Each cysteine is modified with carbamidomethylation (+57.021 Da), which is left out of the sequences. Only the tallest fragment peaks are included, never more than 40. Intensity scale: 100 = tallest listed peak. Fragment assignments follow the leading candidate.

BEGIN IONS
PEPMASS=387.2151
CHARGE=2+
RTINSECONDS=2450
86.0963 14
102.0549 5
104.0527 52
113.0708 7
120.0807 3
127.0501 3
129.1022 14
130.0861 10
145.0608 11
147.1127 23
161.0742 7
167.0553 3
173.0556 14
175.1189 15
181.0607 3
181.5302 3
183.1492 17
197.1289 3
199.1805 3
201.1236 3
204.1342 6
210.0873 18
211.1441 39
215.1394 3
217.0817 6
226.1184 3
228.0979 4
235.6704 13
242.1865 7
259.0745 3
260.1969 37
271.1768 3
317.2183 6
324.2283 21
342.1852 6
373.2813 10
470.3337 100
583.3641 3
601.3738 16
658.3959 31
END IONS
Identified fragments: y_1 +K at 147.1127 | y_2 +L at 260.1969 | y_3 +L at 373.2813 | y_4 +P at 470.3337 | y_4++ at 235.6704 | y_5 +M at 601.3738 | y_6 +G at 658.3959 | b_2 +N(+0.98)G at 173.0556 | y_1-H2O at 129.1022 | y_1-NH3 at 130.0861 | y_2-H2O at 242.1865 | a_2 at 145.0608 | internal-PL-CO at 183.1492 | internal-PL at 211.1441 | internal-PLL at 324.2283 | internal-MPL at 342.1852 | L/I immonium at 86.0963 | M immonium at 104.0527
Proposed sequence: N(+0.98)GMPLLK
Probability: 99%
PTMs: deamidation on N1
Molecular formula: C34H60N8O10S
Calculated mass: 772.4153 Da
Share of listed intensity explained: 80%
Cleavages seen: 6 of 6
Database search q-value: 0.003
Stretches of unproven order: none

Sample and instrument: Species: Homo sapiens. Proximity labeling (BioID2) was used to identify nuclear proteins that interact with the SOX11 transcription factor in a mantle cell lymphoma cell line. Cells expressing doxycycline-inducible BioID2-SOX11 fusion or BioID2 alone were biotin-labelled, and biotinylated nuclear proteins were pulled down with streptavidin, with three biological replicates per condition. Sample details: strain: JVM2; material: nuclear protein extract; genotype: BioID2 only (control); treatment: doxycycline 0.1 ug/mL and biotin 50 uM; time: 24 h; extract: streptavidin pull-down of biotinylated proteins. For digestion, trypsin was used. Spectra were recorded on Orbitrap Fusion Lumos using HCD fragmentation.